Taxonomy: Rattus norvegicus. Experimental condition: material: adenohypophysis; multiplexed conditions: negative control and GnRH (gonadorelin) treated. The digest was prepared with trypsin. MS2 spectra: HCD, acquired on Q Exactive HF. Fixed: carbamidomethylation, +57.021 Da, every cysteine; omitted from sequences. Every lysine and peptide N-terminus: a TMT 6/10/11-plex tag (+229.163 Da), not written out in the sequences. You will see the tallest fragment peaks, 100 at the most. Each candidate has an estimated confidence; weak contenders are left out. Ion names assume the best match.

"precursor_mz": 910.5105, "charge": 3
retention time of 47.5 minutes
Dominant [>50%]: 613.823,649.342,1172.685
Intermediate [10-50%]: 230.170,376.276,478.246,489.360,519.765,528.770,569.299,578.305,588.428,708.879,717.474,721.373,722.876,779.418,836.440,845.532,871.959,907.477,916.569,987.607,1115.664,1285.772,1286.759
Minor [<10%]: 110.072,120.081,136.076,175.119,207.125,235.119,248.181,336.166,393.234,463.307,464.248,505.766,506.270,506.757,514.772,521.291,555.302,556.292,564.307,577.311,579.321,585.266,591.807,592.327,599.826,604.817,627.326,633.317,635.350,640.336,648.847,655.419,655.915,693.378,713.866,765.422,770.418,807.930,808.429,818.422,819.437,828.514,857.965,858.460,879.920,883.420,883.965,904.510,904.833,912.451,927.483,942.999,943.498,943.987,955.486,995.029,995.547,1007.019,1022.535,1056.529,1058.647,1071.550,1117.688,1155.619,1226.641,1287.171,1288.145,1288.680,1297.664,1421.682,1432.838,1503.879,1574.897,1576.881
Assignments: 110.072: imm H; 120.081: imm F; 136.076: imm Y; 207.125: internal-PH-CO; 230.170: intact tag; 235.119: internal-PH; 336.166: internal-PHT; 376.276: y1; 393.234: b1; 478.246: b7++; 489.360: y2; 506.270: internal-PHTVA; 519.765: b8-H2O++; 521.291: b3; 528.770: b8++; 569.299: b9-H2O++; 577.311: internal-PHTVAA; 578.305: b9++; 588.428: y3; 592.327: b4; 604.817: b10-H2O++; 613.823: b10++; 640.336: b11-H2O++; 649.342: b11++; 693.378: a5; 713.866: b12-H2O++; 717.474: y4; 721.373: b5; 722.876: b12++; 770.418: b13-H2O++; 779.418: b13++; 807.930: b14++; 808.429: b14++ iso1; 818.422: b6; 836.440: b15++; 845.532: y5; 871.959: b16++; 904.510: parent-H2O+++; 904.833: parent-NH3+++; 907.477: b17++; 916.569: y6; 942.999: b18++; 943.498: b18++ iso1; 955.486: b7; 987.607: y7; 1007.019: b19++; 1056.529: b8; 1058.647: y8; 1071.550: b20++; 1115.664: y9; 1172.685: y10; 1226.641: b10; 1285.772: y11; 1432.838: y12; 1503.879: y13
Call: YGAAEPHTVAAFLGGAAAQEVIK
Confidence: very strong
Modified residues: only the fixed ones
Chemical formula: C119[13C]8H199N29[15N]2O35
Precursor mass error: +5.2 ppm
Backbone bonds with an ion: 21 of 22
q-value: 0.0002
Precursor neutral mass: 2728.510 Da